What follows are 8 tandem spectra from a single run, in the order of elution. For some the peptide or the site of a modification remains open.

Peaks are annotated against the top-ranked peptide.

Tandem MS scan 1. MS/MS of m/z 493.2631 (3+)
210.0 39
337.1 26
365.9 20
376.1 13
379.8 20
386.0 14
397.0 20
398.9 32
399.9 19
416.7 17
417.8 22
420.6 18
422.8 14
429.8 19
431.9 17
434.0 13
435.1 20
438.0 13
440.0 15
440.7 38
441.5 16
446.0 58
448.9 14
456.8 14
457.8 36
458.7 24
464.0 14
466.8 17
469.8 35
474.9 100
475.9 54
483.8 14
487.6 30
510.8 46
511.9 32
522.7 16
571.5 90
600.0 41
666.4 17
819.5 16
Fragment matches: 571.5 (y10(2+)), 446.0 (y11(3+)), 469.8 (y12(3+)), 487.6 (parent-H2O(3+)), 337.1 (b3), 365.9 (b7(2+) or y6-H2O(2+)), 666.4 (b12(2+)), 522.7 (y9(2+)), 819.5 (y7), 376.1 (y3)
Sequence: AAH[Carbamidomethyl]PPKAEKDQTK
How sure: low, 40%
Not ruled out: [Carbamidomethyl]-AAHPPKAEKDQTK [very low, 30%]

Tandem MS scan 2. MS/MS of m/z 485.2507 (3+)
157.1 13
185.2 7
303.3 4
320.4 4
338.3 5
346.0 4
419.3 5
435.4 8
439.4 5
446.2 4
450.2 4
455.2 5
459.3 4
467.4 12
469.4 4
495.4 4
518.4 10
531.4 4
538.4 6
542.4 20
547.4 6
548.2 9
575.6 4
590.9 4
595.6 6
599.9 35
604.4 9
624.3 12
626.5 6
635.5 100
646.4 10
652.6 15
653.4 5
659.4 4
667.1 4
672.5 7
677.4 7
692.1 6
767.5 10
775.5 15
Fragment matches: 635.5 (y12(2+)), 599.9 (y11(2+)), 542.4 (y10(2+)), 775.5 (y7), 157.1 (a2 or y1-H2O), 467.4 (b6-H2O), 646.4 (y6), 185.2 (b2), 547.4 (y5), 692.1 (y13(2+)), 446.2 (y4)
Sequence: ALADGGH[Carbamidomethyl]EVTALSR
How sure: low, 60%
Not ruled out: ALADGGHE[Carbamidomethyl]VTALSR [very low, 10%]

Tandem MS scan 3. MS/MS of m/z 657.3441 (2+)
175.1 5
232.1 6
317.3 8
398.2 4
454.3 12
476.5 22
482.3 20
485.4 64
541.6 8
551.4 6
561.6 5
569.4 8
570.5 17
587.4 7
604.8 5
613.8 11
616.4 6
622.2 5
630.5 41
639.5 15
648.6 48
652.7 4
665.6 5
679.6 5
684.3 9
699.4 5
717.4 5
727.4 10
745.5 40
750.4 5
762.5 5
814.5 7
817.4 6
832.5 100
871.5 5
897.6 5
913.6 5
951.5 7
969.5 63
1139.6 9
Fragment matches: 832.5 (y8), 485.4 (y9(2+)), 969.5 (y9), 648.6 (parent-H2O(2+)), 630.5 (y6), 745.5 (y7), 476.5 (y9-H2O(2+)), 482.3 (b5), 570.5 (y11(2+) or b12(2+)), 454.3 (a5), 613.8 (y12(2+)), 727.4 (y7-H2O), 1139.6 (b12 or y11), 684.3 (b7), 569.4 (b6), 317.3 (a4), 814.5 (y8-H2O), 951.5 (y9-H2O), 232.1 (b3), 551.4 (b6-H2O)
Sequence: SSGIHSN[Deamidated]GLTLAR
How sure: very high, 99%

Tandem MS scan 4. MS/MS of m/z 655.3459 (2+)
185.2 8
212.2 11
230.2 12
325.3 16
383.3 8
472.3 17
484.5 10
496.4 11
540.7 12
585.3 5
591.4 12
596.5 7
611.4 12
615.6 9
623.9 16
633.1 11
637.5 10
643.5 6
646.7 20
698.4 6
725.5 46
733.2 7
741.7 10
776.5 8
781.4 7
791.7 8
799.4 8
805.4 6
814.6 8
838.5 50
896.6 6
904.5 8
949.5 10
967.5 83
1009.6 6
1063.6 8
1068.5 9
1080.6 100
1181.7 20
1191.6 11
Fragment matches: 1080.6 (y9), 967.5 (y8), 838.5 (y7), 725.5 (y6), 646.7 (parent-H2O(2+)), 1181.7 (y10), 472.3 (b4), 325.3 (b3-H2O), 540.7 (y9(2+)), 230.2 (b2), 591.4 (y10(2+)), 611.4 (y5), 496.4 (y4), 212.2 (b2-H2O), 484.5 (y8(2+)), 949.5 (y8-H2O), 1063.6 (y9-NH3), 383.3 (y3), 814.6 (b7), 585.3 (b5)
Sequence: [Carbamidomethyl]-ATLEINDLHAR
How sure: moderate, 80%

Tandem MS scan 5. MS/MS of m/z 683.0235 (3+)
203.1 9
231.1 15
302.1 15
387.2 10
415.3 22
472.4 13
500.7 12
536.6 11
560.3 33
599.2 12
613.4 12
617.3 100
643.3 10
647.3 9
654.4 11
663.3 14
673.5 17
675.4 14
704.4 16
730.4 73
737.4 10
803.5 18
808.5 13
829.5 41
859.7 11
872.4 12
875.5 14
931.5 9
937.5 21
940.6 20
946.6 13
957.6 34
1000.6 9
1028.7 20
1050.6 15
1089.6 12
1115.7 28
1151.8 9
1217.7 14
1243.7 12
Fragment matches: 617.3 (y6), 730.4 (y7), 829.5 (y8), 957.6 (y9), 560.3 (y5), 1115.7 (y11), 415.3 (b4), 940.6 (y9-NH3), 1028.7 (y10), 803.5 (b8), 704.4 (b7), 231.1 (b2), 302.1 (b3), 1217.7 (b12), 1243.7 (y12), 1089.6 (b11), 613.4 (y12-H2O(2+)), 931.5 (b9), 647.3 (b6), 1000.6 (b10-H2O), 203.1 (a2)
Sequence: VMAIMTGVQSAQVLGPSTQK picked at isotope +1
How sure: moderate, 70%
Not ruled out: VMAIMTGVQ[Deamidated]SAQVLGPSTQK [very low, 10%]; VMAIMTGVQSAQ[Deamidated]VLGPSTQK [very low, 5%]

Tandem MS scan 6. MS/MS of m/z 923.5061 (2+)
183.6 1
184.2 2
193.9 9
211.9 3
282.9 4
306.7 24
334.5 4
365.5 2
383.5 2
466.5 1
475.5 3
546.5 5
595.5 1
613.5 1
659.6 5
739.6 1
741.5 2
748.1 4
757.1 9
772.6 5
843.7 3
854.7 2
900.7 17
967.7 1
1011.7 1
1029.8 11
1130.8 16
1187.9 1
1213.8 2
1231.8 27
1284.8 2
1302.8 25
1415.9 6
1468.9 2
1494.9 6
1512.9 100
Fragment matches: 1512.9 (y15), 1231.8 (y12), 1302.8 (y13), 900.7 (y9), 1130.8 (y11), 1029.8 (y10), 757.1 (y15(2+)), 1494.9 (y15-H2O), 1415.9 (y14), 772.6 (y7), 659.6 (y6), 546.5 (y5), 748.1 (y15-H2O(2+)), 334.5 (b2), 843.7 (y8), 475.5 (y4), 1284.8 (y13-H2O), 1213.8 (y12-H2O), 1187.9 (b11), 1011.7 (y10-H2O)
Sequence: [Carbamidomethyl]-YLPLATTEGALLASVNR
How sure: moderate, 65%

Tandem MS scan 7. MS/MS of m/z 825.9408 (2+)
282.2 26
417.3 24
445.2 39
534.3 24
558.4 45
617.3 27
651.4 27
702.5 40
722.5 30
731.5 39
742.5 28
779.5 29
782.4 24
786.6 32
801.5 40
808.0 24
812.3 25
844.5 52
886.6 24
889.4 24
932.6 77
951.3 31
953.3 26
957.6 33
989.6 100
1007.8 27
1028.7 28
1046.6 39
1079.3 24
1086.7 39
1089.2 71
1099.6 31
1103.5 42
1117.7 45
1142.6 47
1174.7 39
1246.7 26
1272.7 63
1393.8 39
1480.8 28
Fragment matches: none
Sequence: unidentified

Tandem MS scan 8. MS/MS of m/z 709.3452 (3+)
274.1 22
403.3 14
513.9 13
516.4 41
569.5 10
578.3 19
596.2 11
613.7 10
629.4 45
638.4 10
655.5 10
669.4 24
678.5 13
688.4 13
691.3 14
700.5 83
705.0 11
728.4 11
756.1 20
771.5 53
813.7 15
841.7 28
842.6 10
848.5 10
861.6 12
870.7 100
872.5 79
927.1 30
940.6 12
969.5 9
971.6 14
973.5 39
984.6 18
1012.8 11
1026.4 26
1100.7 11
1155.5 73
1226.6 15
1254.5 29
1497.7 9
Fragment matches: 870.7 (y17(2+)), 700.5 (y6), 872.5 (y8), 1155.5 (b12), 771.5 (y7), 629.4 (y5), 516.4 (y4), 927.1 (y18(2+)), 1254.5 (b13), 1026.4 (b11), 669.4 (b14-H2O(2+) or b8-H2O), 274.1 (b3), 756.1 (y14(2+)), 578.3 (b12(2+)), 984.6 (y19(2+)), 813.7 (y15(2+)), 971.6 (y9), 403.3 (y3), 678.5 (b14(2+)), 513.9 (b11(2+)), 861.6 (y17-H2O(2+)), 705.0 (b15-H2O(2+)), 1100.7 (y10), 569.5 (b12-H2O(2+)), 1497.7 (b16)
Sequence: TGDLGGDATTDEVTAAILDRL + a sodium ion in place of a proton (+21.982 Da) (site open)
How sure: high, 90%

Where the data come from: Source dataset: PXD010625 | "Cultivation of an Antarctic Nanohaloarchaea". Recorded for this sample: run type: fraction series; organism: Candidatus Nanohaloarchaeum antarcticus with Halorubrum lacusprofundi (enrichment co-culture); material: cells (whole cell protein extract); extract: SDS-PAGE gel slice, in-gel trypsin digest; fraction: gel slice below 52 kDa. Peptides were generated by digestion with trypsin. The measurements were made on Orbitrap Fusion Lumos. MS2 resolution: low (0.5 m/z tolerance).